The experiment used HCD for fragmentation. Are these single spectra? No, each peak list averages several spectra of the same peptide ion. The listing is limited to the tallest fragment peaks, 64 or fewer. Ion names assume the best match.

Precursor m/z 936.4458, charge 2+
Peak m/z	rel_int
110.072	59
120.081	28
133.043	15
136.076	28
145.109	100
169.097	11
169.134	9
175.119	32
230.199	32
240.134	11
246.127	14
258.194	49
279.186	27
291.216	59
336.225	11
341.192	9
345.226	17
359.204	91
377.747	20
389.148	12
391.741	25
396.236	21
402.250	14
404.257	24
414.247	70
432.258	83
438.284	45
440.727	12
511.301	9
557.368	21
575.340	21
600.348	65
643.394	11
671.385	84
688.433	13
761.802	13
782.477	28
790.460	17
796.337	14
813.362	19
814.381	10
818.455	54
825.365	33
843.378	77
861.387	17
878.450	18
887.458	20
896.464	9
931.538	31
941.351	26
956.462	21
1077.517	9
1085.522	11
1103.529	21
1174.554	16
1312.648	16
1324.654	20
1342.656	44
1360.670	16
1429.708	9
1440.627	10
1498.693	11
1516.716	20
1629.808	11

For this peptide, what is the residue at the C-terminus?
It is arginine (R).

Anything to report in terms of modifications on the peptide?
Yes, report an iTRAQ 4-plex tag on the N-terminus, carbamidomethylation on C11 and phosphorylation on S13.

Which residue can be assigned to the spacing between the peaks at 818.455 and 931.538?
The gap equals 113.083 and corresponds to leucine or isoleucine (L/I), which has a residue mass of 113.084.

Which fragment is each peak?
175.119 is y1, 359.204 is y3, 941.351 is y8, 1440.627 is y13, 258.194 is b1, 345.226 is b2, 432.258 is b3, 600.348 is b5, 671.385 is b6, 818.455 is b7, 931.538 is b8, 341.192 is y3-H2O, 843.378 is y8-H3PO4, 956.462 is y9-H3PO4, 1103.529 is y10-H3PO4, 1342.656 is y13-H3PO4, 1516.716 is y15-H3PO4, 414.247 is b3-H2O, 511.301 is b4-H2O, 230.199 is a1, 643.394 is a6, 790.460 is a7, 887.458 is prec-H3PO4++, 169.097 is PA internal, 240.134 is PAA internal, 120.081 is imm. F, 133.043 is imm. C(cam), 145.109 is tag ion

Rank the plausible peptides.
1. (itraq4)-LSSPAAFLPAC(cam)SS(ph)PSR: high
2. (itraq4)-LSSPAAFLPAC(cam)S(ph)SPSR: very low
The doubt is over which residue is modified.